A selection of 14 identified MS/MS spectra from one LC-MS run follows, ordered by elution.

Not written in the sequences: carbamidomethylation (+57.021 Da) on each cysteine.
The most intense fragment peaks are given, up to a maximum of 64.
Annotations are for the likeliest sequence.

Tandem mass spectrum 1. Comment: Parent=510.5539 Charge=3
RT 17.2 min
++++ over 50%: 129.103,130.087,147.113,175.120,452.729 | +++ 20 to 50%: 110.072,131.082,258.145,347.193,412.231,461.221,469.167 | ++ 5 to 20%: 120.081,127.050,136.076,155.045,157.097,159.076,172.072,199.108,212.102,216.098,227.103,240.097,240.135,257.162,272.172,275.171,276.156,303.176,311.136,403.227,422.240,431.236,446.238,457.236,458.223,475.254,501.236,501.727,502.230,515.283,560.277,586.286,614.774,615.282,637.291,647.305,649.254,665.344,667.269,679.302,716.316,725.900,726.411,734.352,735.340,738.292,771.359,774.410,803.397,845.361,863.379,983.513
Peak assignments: 110.072 -> immonium H | 175.120 -> y1 | 303.176 -> y3 | 431.236 -> y4 | 469.167 -> b4 | 560.277 -> y5 | 647.305 -> y6 | 649.254 -> b6-H2O | 667.269 -> b6 | 734.352 -> y7 | 845.361 -> y8-H2O | 863.379 -> y8
What it could be: {"HEDSPTESSEQGAR": "99%"}
Modified residues: none; Theoretical neutral mass: 1528.6390 Da; Precursor neutral mass: 1528.640 Da

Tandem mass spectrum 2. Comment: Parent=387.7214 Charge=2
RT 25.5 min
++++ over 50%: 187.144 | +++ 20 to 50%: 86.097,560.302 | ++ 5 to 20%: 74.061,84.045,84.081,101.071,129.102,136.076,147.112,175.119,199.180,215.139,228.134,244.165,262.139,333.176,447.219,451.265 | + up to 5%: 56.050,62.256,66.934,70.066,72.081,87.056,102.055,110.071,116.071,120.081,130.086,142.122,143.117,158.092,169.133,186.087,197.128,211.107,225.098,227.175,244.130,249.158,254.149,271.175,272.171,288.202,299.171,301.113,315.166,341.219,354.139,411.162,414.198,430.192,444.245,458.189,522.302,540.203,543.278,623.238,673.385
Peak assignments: 74.061 -> a1 | 84.081 -> immonium K-NH3 | 86.097 -> immonium L/I | 87.056 -> immonium N | 129.102 -> y1-H2O | 130.086 -> y1-NH3 | 147.112 -> y1 | 158.092 -> int. NA-CO | 186.087 -> int. NA | 187.144 -> a2 | 197.128 -> b2-H2O | 199.180 -> int. II-CO | 215.139 -> b2 | 227.175 -> int. II | 228.134 -> int. IN | 244.130 -> y2-H2O | 262.139 -> y2 | 299.171 -> int. INA | 301.113 -> int. NAD | 315.166 -> y3-H2O | 333.176 -> y3 | 341.219 -> int. IIN | 414.198 -> int. INAD | 430.192 -> y4-NH3 | 447.219 -> y4 | 543.278 -> y5-NH3 | 560.302 -> y5 | 673.385 -> y6
What it could be: {"TIINADK": "99%"}
Modified residues: none; Theoretical neutral mass: 773.4283 Da; Precursor neutral mass: 773.428 Da

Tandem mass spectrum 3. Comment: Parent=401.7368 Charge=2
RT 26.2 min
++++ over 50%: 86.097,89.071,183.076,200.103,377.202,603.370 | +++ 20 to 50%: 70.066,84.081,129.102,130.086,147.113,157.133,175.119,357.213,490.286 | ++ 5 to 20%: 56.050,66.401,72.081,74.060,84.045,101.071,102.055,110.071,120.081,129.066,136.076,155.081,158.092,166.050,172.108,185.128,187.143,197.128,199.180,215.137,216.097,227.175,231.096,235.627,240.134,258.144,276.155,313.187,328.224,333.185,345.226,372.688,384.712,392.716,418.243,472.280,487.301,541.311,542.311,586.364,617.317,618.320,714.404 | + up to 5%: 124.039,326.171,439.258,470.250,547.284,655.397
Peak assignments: 74.060 -> immonium T | 84.045 -> immonium E-H2O | 84.081 -> immonium K-NH3 | 86.097 -> immonium L/I | 101.071 -> immonium Q | 102.055 -> immonium E | 129.102 -> y1-H2O | 130.086 -> y1-NH3 | 147.113 -> y1 | 172.108 -> a2 | 183.076 -> b2-NH3 | 187.143 -> int. IT-CO | 197.128 -> int. IT-H2O | 199.180 -> int. II-CO | 200.103 -> b2 | 215.137 -> int. IT | 227.175 -> int. II | 231.096 -> int. TE | 258.144 -> y2-H2O | 276.155 -> y2 | 313.187 -> b3 | 328.224 -> int. IIT | 357.213 -> y6-H2O++ | 377.202 -> y3 | 472.280 -> y4-H2O | 490.286 -> y4 | 603.370 -> y5 | 714.404 -> y6-NH3
What it could be: {"AQIITEK": "99%"}
Modified residues: none; Theoretical neutral mass: 801.4596 Da; Precursor neutral mass: 801.459 Da

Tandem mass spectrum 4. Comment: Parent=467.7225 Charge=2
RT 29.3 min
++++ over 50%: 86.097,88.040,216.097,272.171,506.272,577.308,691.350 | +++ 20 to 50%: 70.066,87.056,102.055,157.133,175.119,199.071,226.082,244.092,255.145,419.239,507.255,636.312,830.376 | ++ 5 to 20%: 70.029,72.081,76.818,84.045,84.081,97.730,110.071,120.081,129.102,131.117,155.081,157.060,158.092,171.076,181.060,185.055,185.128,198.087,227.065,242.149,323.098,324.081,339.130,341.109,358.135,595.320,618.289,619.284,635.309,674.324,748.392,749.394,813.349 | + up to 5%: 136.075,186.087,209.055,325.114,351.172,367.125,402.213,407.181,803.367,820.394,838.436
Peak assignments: 70.066 -> immonium P | 84.045 -> immonium E-H2O | 87.056 -> a1 | 102.055 -> immonium E | 120.081 -> immonium F | 158.092 -> y1-NH3 | 175.119 -> y1 | 186.087 -> int. NA | 216.097 -> a2 | 226.082 -> b2-H2O | 227.065 -> b2-NH3 | 244.092 -> b2 | 255.145 -> y2-NH3 | 272.171 -> y2 | 341.109 -> b3-NH3 | 358.135 -> b3 | 402.213 -> y3-NH3 | 419.239 -> y3 | 506.272 -> y4 | 577.308 -> y5 | 674.324 -> y6-NH3 | 691.350 -> y6 | 803.367 -> y7-NH3 | 820.394 -> y7
What it could be: {"NENASFPR": "99%"}
Modified residues: none; Theoretical neutral mass: 933.4304 Da; Precursor neutral mass: 933.430 Da

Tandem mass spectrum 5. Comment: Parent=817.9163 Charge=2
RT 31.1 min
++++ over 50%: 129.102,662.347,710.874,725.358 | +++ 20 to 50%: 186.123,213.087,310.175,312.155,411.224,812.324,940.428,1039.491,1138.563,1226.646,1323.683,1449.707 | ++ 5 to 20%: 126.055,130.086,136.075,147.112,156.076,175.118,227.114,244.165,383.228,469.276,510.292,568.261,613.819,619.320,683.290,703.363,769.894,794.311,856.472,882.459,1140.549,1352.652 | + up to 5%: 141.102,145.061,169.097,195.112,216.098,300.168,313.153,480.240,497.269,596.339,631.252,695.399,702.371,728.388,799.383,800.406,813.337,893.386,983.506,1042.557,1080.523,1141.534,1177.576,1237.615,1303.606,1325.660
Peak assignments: 129.102 -> y1-H2O | 130.086 -> y1-NH3 | 136.075 -> immonium Y | 147.112 -> y1 | 169.097 -> b2-NH3 | 186.123 -> b2 | 213.087 -> int. PD | 310.175 -> y2 | 312.155 -> int. PDV | 411.224 -> int. PDVV | 469.276 -> a5 | 480.240 -> b5-NH3 | 497.269 -> b5 | 510.292 -> int. PDVVV | 568.261 -> y4 | 596.339 -> b6 | 619.320 -> y10++ | 683.290 -> y5 | 695.399 -> b7 | 725.358 -> y12++ | 794.311 -> y6-H2O | 812.324 -> y6 | 940.428 -> y7 | 1039.491 -> y8 | 1138.563 -> y9 | 1237.615 -> y10 | 1325.660 -> b12 | 1352.652 -> y11 | 1449.707 -> y12
What it could be: {"GKPDVVVKEDEEYK": "99%"}
Modified residues: none; Theoretical neutral mass: 1633.8199 Da; Precursor neutral mass: 1633.818 Da

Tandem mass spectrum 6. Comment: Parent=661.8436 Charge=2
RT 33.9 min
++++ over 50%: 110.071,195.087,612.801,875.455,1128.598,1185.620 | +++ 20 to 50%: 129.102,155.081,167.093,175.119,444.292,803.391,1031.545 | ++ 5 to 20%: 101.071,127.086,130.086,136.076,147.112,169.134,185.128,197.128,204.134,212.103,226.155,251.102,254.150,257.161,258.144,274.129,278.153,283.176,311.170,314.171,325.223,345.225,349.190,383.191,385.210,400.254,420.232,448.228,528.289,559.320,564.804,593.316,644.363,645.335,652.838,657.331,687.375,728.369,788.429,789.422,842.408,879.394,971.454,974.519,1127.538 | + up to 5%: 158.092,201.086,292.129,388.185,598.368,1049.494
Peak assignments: 101.071 -> immonium Q | 110.071 -> immonium H | 127.086 -> int. GP-CO | 155.081 -> int. GP | 158.092 -> y1-NH3 | 167.093 -> a2 | 175.119 -> y1 | 195.087 -> b2 | 212.103 -> int. GPG | 254.150 -> int. PGV | 257.161 -> y2-NH3 | 274.129 -> b3-H2O | 311.170 -> int. GPGV | 345.225 -> y3 | 385.210 -> int. DVAV | 420.232 -> a5 | 444.292 -> y4 | 448.228 -> b5 | 559.320 -> y5 | 564.804 -> y11++ | 593.316 -> y12++ | 652.838 -> precursor-H2O++ | 687.375 -> y6 | 788.429 -> y7 | 875.455 -> y8 | 879.394 -> b9 | 974.519 -> y9 | 1031.545 -> y10 | 1049.494 -> b11 | 1128.598 -> y11 | 1185.620 -> y12
What it could be: {"HGPGVSTQDVAVR": "99%"}
Modified residues: none; Theoretical neutral mass: 1321.6739 Da; Precursor neutral mass: 1321.673 Da

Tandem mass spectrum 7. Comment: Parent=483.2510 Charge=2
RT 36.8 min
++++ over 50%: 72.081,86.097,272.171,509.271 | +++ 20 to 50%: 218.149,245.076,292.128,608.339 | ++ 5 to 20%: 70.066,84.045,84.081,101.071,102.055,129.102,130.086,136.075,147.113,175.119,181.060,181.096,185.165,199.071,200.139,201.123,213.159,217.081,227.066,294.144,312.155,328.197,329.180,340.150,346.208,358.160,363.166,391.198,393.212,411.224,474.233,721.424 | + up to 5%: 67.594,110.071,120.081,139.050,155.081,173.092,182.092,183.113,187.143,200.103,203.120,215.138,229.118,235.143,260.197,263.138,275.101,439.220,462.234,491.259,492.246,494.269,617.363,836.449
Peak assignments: 72.081 -> immonium V | 84.045 -> immonium E-H2O | 84.081 -> immonium K-NH3 | 86.097 -> immonium L/I | 101.071 -> immonium Q | 102.055 -> a1 | 129.102 -> y1-H2O | 130.086 -> y1-NH3 | 136.075 -> immonium Y | 147.113 -> y1 | 185.165 -> int. LV-CO | 200.103 -> int. QA | 200.139 -> y2-H2O | 201.123 -> y2-NH3 | 213.159 -> int. LV | 217.081 -> a2 | 218.149 -> y2 | 227.066 -> b2-H2O | 229.118 -> int. DL | 235.143 -> int. VY-CO | 245.076 -> b2 | 263.138 -> int. VY | 292.128 -> int. YQ | 328.197 -> y3-H2O | 329.180 -> y3-NH3 | 340.150 -> b3-H2O | 346.208 -> y3 | 358.160 -> b3 | 363.166 -> int. YQA | 391.198 -> int. VYQ | 439.220 -> b4-H2O | 462.234 -> int. VYQA | 491.259 -> y4-H2O | 492.246 -> y4-NH3 | 509.271 -> y4 | 608.339 -> y5 | 721.424 -> y6 | 836.449 -> y7
What it could be: {"EDLVYQAK": "99%"}
Modified residues: none; Theoretical neutral mass: 964.4866 Da; Precursor neutral mass: 964.487 Da

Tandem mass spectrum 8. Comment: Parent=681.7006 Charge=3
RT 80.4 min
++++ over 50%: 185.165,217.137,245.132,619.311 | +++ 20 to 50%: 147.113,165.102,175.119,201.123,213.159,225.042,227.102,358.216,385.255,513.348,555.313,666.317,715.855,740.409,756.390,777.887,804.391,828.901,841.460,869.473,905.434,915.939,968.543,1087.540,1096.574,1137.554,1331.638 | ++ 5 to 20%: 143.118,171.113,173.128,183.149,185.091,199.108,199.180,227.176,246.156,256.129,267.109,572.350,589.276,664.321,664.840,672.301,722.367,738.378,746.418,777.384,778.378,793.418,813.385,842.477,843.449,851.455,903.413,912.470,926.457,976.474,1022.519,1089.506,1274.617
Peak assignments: 147.113 -> y1 | 201.123 -> a2 | 256.129 -> b5-NH3++ | 555.313 -> y5-CH4SO | 619.311 -> y5 | 738.378 -> b7-H2O | 756.390 -> b7 | 804.391 -> y7 | 851.455 -> b8-H2O | 869.473 -> b8 | 905.434 -> y8 | 968.543 -> b9 | 976.474 -> y9
What it could be: {"EVNKGDILVVATGQPEM[Oxidation]VK": "90%"}
Modified residues: oxidation on M17; Theoretical neutral mass: 2042.0718 Da; Precursor neutral mass: 2042.080 Da
Probable co-eluting peptide: LVSSPEVGHDEFSTQALAR (3+, m/z 681.67): 175.119 -> y1 | 213.159 -> b2 | 246.156 -> y2 | 746.418 -> y7 | 1022.519 -> y9 | 1137.554 -> y10 | 1274.617 -> y11 | 1331.638 -> y12

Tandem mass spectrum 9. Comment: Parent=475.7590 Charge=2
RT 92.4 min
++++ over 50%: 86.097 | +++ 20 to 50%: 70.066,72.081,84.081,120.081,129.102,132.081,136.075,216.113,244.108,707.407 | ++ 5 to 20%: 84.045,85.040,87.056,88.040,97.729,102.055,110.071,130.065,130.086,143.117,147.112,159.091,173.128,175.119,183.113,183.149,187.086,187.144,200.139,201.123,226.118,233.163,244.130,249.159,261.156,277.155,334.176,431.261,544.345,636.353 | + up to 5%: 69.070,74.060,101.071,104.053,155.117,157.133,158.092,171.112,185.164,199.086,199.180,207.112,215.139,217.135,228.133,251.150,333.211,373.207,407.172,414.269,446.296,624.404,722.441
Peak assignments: 84.081 -> immonium K-NH3 | 86.097 -> immonium L/I | 87.056 -> immonium N | 129.102 -> y1-H2O | 130.086 -> y1-NH3 | 136.075 -> immonium Y | 143.117 -> int. LG-CO | 147.112 -> y1 | 159.091 -> immonium W | 171.112 -> int. LG | 200.139 -> int. LN-CO | 216.113 -> a2 | 228.133 -> int. LN | 244.108 -> b2 | 244.130 -> y2-NH3 | 249.159 -> int. YL-CO | 261.156 -> y2 | 277.155 -> int. YL | 334.176 -> int. YLG | 407.172 -> b3 | 431.261 -> y4 | 544.345 -> y5 | 707.407 -> y6
What it could be: {"GWYLGLNK": "99%"}
Modified residues: none; Theoretical neutral mass: 949.5022 Da; Precursor neutral mass: 949.503 Da

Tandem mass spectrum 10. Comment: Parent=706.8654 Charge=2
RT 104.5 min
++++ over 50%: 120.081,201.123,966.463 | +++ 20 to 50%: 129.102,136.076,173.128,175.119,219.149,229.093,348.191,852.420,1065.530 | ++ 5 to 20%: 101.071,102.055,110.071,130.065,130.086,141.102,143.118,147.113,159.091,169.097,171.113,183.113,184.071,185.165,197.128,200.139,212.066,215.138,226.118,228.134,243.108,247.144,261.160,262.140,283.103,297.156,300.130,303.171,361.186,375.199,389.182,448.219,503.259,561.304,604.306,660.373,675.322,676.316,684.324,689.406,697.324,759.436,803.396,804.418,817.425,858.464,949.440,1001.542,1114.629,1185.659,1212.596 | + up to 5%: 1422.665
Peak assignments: 101.071 -> immonium Q | 102.055 -> immonium E | 120.081 -> immonium F | 173.128 -> a2 | 175.119 -> y1 | 183.113 -> b2-H2O | 201.123 -> b2 | 219.149 -> int. FV-CO | 247.144 -> int. FV | 261.160 -> int. LF | 348.191 -> b3 | 361.186 -> int. FVN | 375.199 -> y3 | 503.259 -> y4 | 561.304 -> b5 | 604.306 -> y5 | 852.420 -> y7 | 949.440 -> y8-NH3 | 966.463 -> y8 | 1065.530 -> y9 | 1212.596 -> y10
What it could be: {"SLFVNFTTQAER": "99%"}
Modified residues: none; Theoretical neutral mass: 1411.7096 Da; Precursor neutral mass: 1411.716 Da

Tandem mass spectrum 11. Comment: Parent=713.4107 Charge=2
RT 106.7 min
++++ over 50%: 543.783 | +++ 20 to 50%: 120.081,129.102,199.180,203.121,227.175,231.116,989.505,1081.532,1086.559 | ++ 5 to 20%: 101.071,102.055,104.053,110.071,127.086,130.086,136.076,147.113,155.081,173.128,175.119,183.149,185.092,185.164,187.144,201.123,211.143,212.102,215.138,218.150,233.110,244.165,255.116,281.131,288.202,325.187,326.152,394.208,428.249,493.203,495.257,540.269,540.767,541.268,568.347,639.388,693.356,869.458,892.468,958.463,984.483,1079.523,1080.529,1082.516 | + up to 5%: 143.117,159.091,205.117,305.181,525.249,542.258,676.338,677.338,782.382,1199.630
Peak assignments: 101.071 -> immonium Q | 104.053 -> immonium M | 129.102 -> y1-H2O | 130.086 -> y1-NH3 | 147.113 -> y1 | 183.149 -> int. LP-CO | 199.180 -> a2 | 201.123 -> y2-NH3 | 211.143 -> int. LP | 218.150 -> y2 | 227.175 -> b2 | 305.181 -> y3 | 394.208 -> int. PPAQ | 495.257 -> y10++ | 525.249 -> int. PPAQM | 543.783 -> y11++ | 676.338 -> y7-NH3 | 693.356 -> y7 | 989.505 -> y10 | 1086.559 -> y11
What it could be: {"LLLPPAQMGSLSAK": "99%"}
Modified residues: none; Theoretical neutral mass: 1424.8061 Da; Precursor neutral mass: 1424.807 Da

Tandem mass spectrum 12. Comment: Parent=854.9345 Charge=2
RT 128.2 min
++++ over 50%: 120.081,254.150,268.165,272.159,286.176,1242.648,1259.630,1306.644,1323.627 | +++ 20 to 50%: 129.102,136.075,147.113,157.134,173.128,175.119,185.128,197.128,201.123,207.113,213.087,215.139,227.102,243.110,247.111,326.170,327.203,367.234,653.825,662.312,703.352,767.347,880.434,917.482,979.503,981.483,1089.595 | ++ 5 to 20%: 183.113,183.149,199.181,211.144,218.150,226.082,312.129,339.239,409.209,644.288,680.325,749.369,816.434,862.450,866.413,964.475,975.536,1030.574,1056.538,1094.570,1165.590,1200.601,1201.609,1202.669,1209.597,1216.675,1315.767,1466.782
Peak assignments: 129.102 -> y1-H2O | 136.075 -> immonium Y | 147.113 -> y1 | 226.082 -> b2-NH3 | 243.110 -> b2 | 312.129 -> b3-H2O | 749.369 -> y6 | 862.450 -> y7 | 975.536 -> y8 | 1216.675 -> y10 | 1466.782 -> y12
What it could be: {"NQSYLQLLCSLQNK": "85%", "ALTVPELTQQM[Oxidation]FDAK isolated at M+1": "5%"}
Different peptides fit this precursor.
Modified residues: only the fixed ones; Theoretical neutral mass: 1707.8614 Da; Precursor neutral mass: 1707.854 Da

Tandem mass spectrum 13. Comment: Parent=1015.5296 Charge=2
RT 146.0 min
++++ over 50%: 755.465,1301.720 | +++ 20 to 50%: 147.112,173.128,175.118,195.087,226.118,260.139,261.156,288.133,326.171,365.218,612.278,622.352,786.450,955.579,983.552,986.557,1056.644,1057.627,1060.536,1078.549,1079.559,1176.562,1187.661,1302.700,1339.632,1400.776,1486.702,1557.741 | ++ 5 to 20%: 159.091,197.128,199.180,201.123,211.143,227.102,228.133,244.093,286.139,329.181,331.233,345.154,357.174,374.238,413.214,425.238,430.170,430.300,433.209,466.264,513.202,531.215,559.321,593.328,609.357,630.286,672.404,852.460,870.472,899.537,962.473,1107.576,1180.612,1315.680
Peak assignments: 147.112 -> y1 | 159.091 -> immonium W | 201.123 -> y2-NH3 | 244.093 -> int. GAD | 260.139 -> a2 | 286.139 -> int. ADV | 288.133 -> b2 | 326.171 -> int. VPE | 331.233 -> y3 | 345.154 -> b3 | 425.238 -> int. VPEV | 430.170 -> int. WGAD | 430.300 -> y4 | 433.209 -> int. MTTV | 513.202 -> b5-H2O | 531.215 -> b5 | 609.357 -> int. PEVVLA | 612.278 -> b6-H2O | 630.286 -> b6 | 755.465 -> y7 | 955.579 -> y9 | 1187.661 -> y11 | 1301.720 -> y12 | 1400.776 -> y13
What it could be: {"TWGADVVNMTTVPEVVLAK": "90%"}
Modified residues: none; Theoretical neutral mass: 2029.0554 Da; Precursor neutral mass: 2029.045 Da

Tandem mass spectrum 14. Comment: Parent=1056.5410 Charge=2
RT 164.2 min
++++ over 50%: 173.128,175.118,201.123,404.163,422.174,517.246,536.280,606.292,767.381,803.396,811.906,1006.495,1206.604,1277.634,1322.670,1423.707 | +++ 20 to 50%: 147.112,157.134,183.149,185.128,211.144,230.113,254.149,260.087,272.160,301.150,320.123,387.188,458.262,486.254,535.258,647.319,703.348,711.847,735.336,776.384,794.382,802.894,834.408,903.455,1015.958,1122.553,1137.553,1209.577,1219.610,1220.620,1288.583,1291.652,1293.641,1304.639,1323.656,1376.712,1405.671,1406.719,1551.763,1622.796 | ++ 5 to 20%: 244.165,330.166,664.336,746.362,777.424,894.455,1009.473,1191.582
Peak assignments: 173.128 -> a2 | 201.123 -> b2 | 272.160 -> y3-H2O | 301.150 -> int. TQA | 330.166 -> b3 | 387.188 -> b4 | 458.262 -> a5 | 486.254 -> b5 | 703.348 -> b13-H2O++ | 767.381 -> b14-H2O++ | 776.384 -> b14++ | 802.894 -> b15-H2O++ | 803.396 -> b15-NH3++ | 811.906 -> b15++ | 903.455 -> b17-NH3++ | 1209.577 -> b11 | 1304.639 -> b12-H2O | 1322.670 -> b12 | 1423.707 -> b13 | 1551.763 -> b14 | 1622.796 -> b15
What it could be: {"SLEGVQDELHTLTQALSAIS": "90%"}
Modified residues: none; Theoretical neutral mass: 2111.0746 Da; Precursor neutral mass: 2111.067 Da

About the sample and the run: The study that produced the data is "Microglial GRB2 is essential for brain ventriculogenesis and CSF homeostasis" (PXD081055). Source organism: Mus musculus. Conditions of this sample: material: whole brain; genotype: microglia-specific Grb2 knockout (Cx3cr1-Cre Grb2 fl/fl); health: hydrocephalus. Proteins were digested with trypsin. Fragmentation: HCD; instrument: Q Exactive Plus.